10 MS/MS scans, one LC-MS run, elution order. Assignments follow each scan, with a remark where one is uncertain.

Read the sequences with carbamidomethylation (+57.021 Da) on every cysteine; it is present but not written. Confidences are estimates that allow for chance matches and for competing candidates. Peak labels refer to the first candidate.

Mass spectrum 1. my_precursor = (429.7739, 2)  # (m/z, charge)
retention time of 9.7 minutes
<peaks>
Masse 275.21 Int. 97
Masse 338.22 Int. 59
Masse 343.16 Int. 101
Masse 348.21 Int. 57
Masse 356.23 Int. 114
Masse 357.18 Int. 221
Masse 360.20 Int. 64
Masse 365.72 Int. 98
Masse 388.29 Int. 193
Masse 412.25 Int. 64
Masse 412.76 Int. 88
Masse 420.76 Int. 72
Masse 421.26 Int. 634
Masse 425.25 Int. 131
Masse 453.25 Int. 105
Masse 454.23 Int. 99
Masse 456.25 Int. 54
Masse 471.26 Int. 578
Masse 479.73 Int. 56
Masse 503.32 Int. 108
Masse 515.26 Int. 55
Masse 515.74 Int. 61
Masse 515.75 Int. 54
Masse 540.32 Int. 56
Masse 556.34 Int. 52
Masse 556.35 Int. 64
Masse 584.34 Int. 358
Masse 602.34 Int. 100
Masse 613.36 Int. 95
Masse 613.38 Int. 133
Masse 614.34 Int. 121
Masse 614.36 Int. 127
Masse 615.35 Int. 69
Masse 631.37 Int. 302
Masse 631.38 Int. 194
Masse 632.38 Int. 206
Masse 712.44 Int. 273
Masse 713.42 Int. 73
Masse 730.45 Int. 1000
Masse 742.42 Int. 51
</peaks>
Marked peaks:
  275.21 y2
  338.22 b3-18
  343.16 int. VQD
  348.21 b6-17(2+)
  356.23 b3
  357.18 int. QDI
  365.72 y6(2+)
  388.29 y3
  420.76 precursor-18(2+)
  421.26 precursor-17(2+)
  453.25 b4-18
  454.23 b4-17
  456.25 int. VQDI
  471.26 b4
  503.32 y4
  556.34 a5
  584.34 b5
  613.36 y5-18
  614.36 y5-17
  631.37 y5
  712.44 b6
  713.42 y6-17
  730.45 y6
Peptide call: KVQDIKK (prob. 90%)
Elemental formula: C38H71N11O11
Neutral mass: 857.533 Da

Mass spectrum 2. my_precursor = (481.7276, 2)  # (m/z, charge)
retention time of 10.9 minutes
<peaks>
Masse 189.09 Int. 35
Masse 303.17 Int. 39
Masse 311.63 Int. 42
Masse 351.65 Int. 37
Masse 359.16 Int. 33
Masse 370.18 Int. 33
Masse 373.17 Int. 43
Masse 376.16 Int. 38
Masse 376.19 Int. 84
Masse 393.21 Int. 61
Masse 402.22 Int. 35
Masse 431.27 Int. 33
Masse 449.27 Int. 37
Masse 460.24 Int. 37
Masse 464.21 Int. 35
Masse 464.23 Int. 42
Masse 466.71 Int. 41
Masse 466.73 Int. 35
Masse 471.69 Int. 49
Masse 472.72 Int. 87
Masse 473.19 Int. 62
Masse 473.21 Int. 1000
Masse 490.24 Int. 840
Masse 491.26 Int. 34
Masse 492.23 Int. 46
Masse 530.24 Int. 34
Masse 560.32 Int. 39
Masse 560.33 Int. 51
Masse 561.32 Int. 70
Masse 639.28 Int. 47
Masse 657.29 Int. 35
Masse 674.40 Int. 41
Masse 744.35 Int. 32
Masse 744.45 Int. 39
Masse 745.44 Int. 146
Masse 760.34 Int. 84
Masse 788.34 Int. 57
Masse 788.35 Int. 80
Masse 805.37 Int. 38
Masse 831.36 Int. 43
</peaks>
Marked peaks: none
Peptide call: unidentified
Neutral mass: 961.441 Da

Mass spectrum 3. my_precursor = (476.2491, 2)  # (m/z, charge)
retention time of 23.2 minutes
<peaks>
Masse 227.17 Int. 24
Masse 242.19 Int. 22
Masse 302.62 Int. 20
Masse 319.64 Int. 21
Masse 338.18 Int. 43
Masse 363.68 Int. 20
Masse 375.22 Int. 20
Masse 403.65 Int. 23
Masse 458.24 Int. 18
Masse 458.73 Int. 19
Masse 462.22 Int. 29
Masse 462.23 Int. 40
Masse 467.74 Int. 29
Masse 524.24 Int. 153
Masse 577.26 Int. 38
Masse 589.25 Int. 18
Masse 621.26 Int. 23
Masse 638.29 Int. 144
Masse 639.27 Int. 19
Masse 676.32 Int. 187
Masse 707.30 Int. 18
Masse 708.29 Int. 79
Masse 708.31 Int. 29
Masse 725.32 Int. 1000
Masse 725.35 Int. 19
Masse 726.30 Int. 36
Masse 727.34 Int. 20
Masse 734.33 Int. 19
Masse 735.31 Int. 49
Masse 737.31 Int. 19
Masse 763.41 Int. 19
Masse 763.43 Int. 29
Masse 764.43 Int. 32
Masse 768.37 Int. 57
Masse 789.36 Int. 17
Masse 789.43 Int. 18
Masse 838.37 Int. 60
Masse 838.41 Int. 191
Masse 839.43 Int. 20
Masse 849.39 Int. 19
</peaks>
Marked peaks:
  227.17 b2
  319.64 y5(2+)
  338.18 y2
  467.74 precursor-17(2+)
  524.24 y4
  621.26 y5-17
  638.29 y5
  708.29 y6-17
  725.32 y6
  838.41 y7
Peptide call: LLSNGEYR (prob. 90%)
Elemental formula: C41H66N12O14
Neutral mass: 950.484 Da

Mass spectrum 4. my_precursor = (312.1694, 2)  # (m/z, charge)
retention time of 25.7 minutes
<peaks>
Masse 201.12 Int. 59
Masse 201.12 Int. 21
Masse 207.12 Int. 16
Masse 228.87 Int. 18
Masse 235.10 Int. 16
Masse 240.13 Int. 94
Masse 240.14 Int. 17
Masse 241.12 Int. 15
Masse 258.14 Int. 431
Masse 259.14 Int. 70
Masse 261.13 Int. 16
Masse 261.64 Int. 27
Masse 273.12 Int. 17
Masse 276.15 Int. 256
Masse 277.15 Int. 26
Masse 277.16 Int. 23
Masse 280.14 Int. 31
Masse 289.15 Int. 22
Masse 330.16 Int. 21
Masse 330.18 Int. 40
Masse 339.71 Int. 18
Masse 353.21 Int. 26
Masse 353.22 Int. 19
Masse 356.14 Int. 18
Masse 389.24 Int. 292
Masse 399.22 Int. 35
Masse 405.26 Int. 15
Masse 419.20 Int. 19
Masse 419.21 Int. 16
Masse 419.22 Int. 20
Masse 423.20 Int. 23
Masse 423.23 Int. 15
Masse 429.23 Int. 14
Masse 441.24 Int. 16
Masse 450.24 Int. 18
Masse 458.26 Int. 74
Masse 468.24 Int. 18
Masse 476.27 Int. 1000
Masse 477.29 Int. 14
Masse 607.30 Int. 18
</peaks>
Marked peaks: none
Peptide call: none found
Neutral mass: 622.324 Da

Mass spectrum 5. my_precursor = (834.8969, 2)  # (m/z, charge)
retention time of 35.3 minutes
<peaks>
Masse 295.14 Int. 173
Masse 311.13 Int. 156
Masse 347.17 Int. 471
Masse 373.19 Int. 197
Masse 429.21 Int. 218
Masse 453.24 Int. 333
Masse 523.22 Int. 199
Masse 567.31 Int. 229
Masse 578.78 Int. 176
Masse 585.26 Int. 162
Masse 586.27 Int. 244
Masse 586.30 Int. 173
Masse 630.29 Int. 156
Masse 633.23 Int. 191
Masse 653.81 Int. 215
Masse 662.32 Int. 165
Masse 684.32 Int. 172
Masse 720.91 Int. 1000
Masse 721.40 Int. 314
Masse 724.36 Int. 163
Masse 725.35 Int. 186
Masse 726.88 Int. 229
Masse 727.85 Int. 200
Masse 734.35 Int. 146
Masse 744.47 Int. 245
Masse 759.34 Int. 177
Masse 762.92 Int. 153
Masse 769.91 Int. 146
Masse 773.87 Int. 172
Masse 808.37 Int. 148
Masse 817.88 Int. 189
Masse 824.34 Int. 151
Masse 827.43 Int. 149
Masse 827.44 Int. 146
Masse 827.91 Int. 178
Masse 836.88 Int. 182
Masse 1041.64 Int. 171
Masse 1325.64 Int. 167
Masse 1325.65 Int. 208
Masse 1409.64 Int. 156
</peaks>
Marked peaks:
  630.29 b7
  662.32 y5
  725.35 y13-18(2+)
  734.35 y13(2+)
Peptide call: NSTAANATIYAFCHK (prob. 60%)
Neutral mass: 1667.779 Da

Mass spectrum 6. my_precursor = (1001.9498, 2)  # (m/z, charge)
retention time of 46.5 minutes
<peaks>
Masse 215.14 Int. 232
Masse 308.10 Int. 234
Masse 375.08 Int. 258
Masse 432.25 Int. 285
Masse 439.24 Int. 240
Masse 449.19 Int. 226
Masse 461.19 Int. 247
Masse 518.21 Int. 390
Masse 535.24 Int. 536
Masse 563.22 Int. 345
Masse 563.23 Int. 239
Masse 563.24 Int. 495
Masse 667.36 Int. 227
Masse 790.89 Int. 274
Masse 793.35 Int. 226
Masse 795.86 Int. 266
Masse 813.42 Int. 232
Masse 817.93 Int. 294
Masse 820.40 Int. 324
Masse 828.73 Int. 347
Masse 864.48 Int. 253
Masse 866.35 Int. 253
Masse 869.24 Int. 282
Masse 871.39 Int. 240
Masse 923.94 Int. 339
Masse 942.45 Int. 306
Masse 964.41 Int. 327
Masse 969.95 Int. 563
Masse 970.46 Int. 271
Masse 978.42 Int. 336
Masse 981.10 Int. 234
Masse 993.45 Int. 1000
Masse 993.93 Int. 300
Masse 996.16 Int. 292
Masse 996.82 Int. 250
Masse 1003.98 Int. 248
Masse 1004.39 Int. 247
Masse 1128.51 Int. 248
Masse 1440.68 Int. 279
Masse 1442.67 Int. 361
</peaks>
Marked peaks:
  432.25 y4
  449.19 b4
  535.24 a5
  563.23 b5
  813.42 y7
  871.39 y16-17(2+)
  942.45 y8
  969.95 precursor-64(2+)
  993.45 precursor-17(2+)
  1128.51 y10
  1440.68 y13
Peptide call: IMM(+15.99)GNPNTDAEFFSGDLK (prob. 65%) / IM(+15.99)MGNPNTDAEFFSGDLK (prob. 25%)
The doubt is over which residue is modified.
Neutral mass: 2001.885 Da

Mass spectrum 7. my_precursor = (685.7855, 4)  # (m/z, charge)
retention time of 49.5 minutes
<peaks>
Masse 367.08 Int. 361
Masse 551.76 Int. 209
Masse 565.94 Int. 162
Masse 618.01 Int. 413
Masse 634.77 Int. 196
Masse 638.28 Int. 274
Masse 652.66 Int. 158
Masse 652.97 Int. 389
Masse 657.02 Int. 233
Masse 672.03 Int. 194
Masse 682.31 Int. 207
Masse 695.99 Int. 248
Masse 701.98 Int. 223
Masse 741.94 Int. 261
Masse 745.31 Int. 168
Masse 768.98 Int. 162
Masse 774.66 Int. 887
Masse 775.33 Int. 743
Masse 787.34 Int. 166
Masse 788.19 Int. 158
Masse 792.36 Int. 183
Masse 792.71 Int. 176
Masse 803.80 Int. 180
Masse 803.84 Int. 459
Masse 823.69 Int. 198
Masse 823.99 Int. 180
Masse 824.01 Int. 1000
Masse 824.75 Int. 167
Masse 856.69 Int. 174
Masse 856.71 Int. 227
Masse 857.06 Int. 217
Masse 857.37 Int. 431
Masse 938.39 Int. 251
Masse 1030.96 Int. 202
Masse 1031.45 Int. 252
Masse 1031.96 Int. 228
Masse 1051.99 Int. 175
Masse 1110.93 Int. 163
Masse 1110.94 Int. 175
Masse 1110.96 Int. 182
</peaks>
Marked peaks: none
Peptide call: no reliable match
Neutral mass: 2739.113 Da

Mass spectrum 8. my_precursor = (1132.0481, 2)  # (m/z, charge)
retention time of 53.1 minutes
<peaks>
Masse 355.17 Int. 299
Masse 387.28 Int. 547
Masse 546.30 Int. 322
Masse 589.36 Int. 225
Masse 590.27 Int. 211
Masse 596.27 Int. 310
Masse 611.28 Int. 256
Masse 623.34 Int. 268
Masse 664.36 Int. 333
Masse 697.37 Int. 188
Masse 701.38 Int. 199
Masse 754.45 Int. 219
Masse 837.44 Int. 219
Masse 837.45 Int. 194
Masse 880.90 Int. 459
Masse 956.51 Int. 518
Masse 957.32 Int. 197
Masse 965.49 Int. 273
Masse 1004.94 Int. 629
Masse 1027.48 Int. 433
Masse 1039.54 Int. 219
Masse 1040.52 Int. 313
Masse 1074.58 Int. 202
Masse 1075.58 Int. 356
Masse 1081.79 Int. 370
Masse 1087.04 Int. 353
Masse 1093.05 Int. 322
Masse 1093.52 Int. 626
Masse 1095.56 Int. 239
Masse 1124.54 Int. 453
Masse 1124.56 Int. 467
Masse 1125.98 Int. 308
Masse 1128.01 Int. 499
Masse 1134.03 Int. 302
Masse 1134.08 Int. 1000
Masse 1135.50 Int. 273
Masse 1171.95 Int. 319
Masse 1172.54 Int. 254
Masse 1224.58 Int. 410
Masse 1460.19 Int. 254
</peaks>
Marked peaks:
  387.28 y3
  589.36 y5
  611.28 b5
  837.45 b7
  1039.54 b9
  1093.52 y9
  1224.58 y10
Peptide call: HTKDELIAMMPEYDAMIVR (prob. 90%)
Elemental formula: C98H159N25O30S3
Neutral mass: 2262.082 Da

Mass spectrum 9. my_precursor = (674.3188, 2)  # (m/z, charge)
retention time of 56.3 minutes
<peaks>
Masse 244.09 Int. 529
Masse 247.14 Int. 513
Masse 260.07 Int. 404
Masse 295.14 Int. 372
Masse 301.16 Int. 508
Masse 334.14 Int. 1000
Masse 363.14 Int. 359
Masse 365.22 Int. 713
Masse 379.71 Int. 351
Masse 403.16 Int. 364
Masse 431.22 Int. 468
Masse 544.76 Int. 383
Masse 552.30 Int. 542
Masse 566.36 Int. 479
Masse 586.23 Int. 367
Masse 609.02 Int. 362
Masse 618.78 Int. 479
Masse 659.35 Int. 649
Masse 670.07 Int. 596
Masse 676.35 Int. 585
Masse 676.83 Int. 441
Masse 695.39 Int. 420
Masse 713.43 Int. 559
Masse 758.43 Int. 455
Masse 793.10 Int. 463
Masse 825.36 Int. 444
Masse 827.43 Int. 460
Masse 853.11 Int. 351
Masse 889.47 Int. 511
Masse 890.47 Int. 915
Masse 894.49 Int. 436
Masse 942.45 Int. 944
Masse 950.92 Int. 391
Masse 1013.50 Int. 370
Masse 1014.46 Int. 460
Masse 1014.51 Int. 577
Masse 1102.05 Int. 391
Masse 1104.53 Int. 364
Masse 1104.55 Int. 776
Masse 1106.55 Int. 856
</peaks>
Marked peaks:
  244.09 b2
  365.22 y3
  379.71 y6(2+)
  659.35 y5
  758.43 y6
  889.47 y7
  1104.55 y9
Peptide call: DQSQMVFFFAK (prob. 75%)
Neutral mass: 1346.623 Da

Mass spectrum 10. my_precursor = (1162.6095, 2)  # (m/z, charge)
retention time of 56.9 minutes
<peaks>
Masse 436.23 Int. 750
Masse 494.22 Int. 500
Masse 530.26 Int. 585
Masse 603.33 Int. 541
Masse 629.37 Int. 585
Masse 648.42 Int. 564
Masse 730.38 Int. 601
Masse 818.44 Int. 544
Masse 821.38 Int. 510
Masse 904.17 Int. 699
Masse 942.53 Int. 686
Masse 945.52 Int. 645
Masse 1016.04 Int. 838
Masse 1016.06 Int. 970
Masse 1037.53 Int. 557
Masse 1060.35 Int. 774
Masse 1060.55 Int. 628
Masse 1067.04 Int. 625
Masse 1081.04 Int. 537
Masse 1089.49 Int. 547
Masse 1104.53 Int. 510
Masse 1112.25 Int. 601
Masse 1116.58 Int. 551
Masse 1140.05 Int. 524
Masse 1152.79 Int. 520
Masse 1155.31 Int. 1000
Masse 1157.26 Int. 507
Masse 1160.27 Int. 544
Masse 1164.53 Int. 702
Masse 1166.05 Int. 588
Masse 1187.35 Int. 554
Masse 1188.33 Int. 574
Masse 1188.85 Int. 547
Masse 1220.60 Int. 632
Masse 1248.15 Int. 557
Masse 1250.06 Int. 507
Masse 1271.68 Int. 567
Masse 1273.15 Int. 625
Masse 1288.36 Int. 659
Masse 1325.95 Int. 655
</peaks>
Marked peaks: none
Peptide call: unknown
Neutral mass: 2323.204 Da

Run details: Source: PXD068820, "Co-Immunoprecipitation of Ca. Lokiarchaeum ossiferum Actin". The sample originates from Candidatus Lokiarchaeum ossiferum. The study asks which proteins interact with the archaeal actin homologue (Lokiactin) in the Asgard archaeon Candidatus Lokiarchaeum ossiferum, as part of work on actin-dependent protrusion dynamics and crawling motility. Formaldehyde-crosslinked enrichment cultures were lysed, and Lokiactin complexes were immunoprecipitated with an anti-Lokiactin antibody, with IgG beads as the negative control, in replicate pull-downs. The sample: material: formaldehyde-crosslinked cell lysate; treatment: anti-Lokiactin antibody pull-down; extract: immunoprecipitation, on-bead digest. Cleavage enzyme: trypsin. Acquisition instrument: timsTOF HT.